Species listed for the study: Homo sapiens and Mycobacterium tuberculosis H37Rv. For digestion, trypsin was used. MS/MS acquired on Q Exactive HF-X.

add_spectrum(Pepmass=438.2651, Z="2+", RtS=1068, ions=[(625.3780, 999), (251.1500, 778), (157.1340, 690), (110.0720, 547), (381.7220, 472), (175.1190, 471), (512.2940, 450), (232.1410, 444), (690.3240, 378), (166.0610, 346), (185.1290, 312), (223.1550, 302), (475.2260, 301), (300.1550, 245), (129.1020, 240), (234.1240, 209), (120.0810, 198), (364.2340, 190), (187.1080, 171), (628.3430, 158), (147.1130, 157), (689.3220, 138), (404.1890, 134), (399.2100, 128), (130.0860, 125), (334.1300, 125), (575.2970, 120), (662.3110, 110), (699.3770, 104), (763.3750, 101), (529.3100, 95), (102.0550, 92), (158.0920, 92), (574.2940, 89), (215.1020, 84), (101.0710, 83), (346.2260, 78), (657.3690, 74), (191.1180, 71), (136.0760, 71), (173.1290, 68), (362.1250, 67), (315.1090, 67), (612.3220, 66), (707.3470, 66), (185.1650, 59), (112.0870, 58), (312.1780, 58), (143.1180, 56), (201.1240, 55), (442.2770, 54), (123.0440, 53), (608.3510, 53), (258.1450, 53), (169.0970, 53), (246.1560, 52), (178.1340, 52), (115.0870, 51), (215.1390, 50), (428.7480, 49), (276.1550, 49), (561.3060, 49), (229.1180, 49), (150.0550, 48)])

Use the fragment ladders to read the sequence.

Precursor m/z 438.2651 at 2+ works out to 874.516 Da neutral mass.

y-ion series, C-terminus onward, starting at 19.018 (water plus a proton):
y1 175.1190: +156.1012 = R
y2 312.1780: +137.0590 = H
y3 399.2100: +87.0320 = S
y4 512.2940: +113.0840 = L/I
y5 625.3780: +113.0840 = L/I
Delta (MH+ - last y): 250.14 = a gap, perhaps H + L/I

With a proton (1.007) as the starting point, the b ladder from the N-terminus reads:
b2 251.1500: +250.1427 = a gap, perhaps H + L/I
b3 364.2340: +113.0840 = L/I

Combined: (250.1427 Da)LLSHR. These steps give only the mass of each gap. L stands for leucine or isoleucine, which have the same mass.

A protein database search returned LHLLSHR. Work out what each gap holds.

250.1427 = LH (calculated 250.143)
Calculated mass 874.514 Da; observed 874.516 Da.

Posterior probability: 0.99
Ion assignments:
y5 625.3780
b2 251.1500
imm. H 110.0720
y6²⁺ 381.7220
y1 175.1190
y4 512.2940
a2 223.1550
b3 364.2340
y3 399.2100
y1-NH3 158.0920
b3-H2O 346.2260
int LS-CO 173.1290
imm. R-NH3 112.0870
y2 312.1780
int LS 201.1240
y5-NH3 608.3510